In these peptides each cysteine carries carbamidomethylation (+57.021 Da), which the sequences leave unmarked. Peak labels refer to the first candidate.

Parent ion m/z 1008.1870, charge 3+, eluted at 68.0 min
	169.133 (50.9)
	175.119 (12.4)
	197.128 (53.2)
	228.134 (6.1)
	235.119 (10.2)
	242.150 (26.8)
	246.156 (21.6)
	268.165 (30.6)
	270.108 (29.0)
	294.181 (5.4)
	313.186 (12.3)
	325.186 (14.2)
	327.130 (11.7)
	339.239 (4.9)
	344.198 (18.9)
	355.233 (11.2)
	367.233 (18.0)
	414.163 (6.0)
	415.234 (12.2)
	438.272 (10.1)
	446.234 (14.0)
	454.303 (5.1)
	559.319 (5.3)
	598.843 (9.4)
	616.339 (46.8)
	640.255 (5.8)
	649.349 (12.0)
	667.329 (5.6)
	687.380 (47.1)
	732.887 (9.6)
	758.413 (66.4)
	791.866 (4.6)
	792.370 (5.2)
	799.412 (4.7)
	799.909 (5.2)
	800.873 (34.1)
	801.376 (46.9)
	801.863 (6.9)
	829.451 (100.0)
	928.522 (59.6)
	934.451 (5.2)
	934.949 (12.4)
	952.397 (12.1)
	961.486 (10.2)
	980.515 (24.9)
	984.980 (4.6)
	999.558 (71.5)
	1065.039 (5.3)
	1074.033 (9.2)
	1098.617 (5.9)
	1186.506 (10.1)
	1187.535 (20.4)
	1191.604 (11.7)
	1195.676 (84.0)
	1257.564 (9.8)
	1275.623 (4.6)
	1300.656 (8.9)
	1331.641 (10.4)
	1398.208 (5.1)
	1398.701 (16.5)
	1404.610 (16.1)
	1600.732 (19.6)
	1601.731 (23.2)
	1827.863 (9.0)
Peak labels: y1 at 175.119, y2 at 246.156, y4 at 446.234, y5 at 559.319, y6 at 616.339, y7 at 687.380, y8 at 758.413, y9 at 829.451, y9++ at 415.234, y10 at 928.522, y11 at 999.558, y12 at 1098.617, y13 at 1195.676, y16++ at 732.887, y21++ at 961.486, y24++ at 1074.033, y30++ at 1398.208, b3 at 228.134, b4 at 325.186, b20 at 1827.863, y24-H2O++ at 1065.039, VP-CO internal at 169.133, VP internal at 197.128, PH internal at 235.119, AVA internal at 242.150, PVA internal at 268.165, PGD internal at 270.108, AVAA internal at 313.186, GPGD internal at 327.130, PVF internal at 344.198, PVAV internal at 367.233, PVAVA internal at 438.272, PVFAPH internal at 649.349, y30++ isotope at 1398.701
Best match: AGVPVFAPHPGASPESGPGDPVAVAAAGLAEAR (prob. 99%)
Mass error: +2.8 ppm
Share of listed intensity explained: 72%
Bond coverage: 17 of 32
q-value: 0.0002
Residues whose order the peaks leave open: A1-V3, V5-H9, P10-A12, S13-G17, P18-D20, A30-E31

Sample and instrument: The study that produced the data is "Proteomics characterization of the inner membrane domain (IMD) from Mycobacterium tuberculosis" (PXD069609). Source species: Mycobacterium tuberculosis TBR27. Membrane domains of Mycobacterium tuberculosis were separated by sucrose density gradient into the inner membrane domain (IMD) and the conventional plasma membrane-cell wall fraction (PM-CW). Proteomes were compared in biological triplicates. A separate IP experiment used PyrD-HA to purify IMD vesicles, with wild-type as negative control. Conditions of this sample: material: inner membrane domain fraction; medium: Middlebrook 7H9 with OADC. For digestion, trypsin was used. These spectra were measured on Q Exactive.